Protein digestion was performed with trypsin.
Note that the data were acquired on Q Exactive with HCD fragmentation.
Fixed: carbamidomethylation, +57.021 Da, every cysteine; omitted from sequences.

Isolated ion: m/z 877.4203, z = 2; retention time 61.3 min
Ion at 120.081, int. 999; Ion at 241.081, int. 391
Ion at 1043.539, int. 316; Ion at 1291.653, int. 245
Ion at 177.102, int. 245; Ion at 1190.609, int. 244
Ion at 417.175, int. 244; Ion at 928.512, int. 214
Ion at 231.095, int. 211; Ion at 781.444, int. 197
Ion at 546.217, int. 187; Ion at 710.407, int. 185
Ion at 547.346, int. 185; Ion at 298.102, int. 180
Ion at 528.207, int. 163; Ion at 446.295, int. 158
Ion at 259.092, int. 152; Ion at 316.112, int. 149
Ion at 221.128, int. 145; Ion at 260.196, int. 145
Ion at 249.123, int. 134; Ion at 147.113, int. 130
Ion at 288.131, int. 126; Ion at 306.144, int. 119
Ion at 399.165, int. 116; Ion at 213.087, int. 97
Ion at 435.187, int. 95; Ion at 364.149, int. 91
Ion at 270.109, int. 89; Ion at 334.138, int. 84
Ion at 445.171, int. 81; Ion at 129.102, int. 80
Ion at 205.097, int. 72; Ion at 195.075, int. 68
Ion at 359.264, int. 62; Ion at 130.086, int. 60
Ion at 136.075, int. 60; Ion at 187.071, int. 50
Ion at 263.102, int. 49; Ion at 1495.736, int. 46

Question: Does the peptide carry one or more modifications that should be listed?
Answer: Negative.

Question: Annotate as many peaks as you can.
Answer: [(120.081, "immonium F"), (241.081, "b2-H2O"), (1043.539, "y9"), (1291.653, "y11"), (177.102, "int GF-CO"), (1190.609, "y10"), (928.512, "y8"), (231.095, "a2"), (781.444, "y7"), (546.217, "b5-H2O"), (710.407, "y6"), (547.346, "y5"), (298.102, "b3-H2O"), (446.295, "y4"), (259.092, "b2"), (316.112, "b3"), (221.128, "int FT-CO"), (260.196, "y2"), (249.123, "int FT"), (147.113, "y1"), (288.131, "int GFT-H2O"), (306.144, "int GFT"), (435.187, "int EGFT"), (364.149, "int TFD"), (334.138, "int EGF"), (445.171, "b4-H2O"), (129.102, "y1-H2O"), (205.097, "int GF"), (359.264, "y3"), (130.086, "y1-NH3"), (136.075, "immonium Y"), (187.071, "int EG"), (263.102, "int FD"), (1495.736, "y13")]

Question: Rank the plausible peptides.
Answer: EEGFTFDFAYTSVLK, very strong

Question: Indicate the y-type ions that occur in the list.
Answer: y1, y2, y3, y4, y5, y6, y7, y8, y9, y10, y11 and y13.

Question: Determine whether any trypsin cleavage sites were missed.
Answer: Count: 0.

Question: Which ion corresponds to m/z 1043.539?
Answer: The m/z 1043.539 peak is y9, meaning the last 9 residues (DFAYTSVLK), charge 1+.

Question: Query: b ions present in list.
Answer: b2 and b3.